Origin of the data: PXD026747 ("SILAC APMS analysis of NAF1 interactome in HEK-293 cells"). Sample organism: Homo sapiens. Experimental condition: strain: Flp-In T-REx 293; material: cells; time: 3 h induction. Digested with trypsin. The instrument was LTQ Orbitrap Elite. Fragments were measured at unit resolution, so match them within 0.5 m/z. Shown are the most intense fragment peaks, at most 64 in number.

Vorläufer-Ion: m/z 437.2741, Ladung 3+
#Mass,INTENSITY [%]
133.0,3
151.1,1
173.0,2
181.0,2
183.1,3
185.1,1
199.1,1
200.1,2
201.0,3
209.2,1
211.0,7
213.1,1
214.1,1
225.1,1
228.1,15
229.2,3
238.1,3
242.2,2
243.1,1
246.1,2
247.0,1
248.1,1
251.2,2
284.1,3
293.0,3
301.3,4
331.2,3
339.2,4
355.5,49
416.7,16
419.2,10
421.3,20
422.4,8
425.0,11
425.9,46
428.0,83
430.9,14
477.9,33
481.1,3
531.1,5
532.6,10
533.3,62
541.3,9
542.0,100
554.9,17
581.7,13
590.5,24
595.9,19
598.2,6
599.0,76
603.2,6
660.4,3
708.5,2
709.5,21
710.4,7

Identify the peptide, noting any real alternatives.
LNQLK(+4.03)PGLQYK(+4.03)
Est. probability: 99%
Runners-up: none

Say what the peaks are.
[(542.0, "y9^2"), (599.0, "y10^2"), (355.5, "y6^2"), (425.9, "b8-18^2"), (477.9, "y8^2"), (709.5, "y6"), (421.3, "y7^2"), (228.1, "b2"), (211.0, "b2-17"), (710.4, "y6 13C"), (301.3, "b5^2")]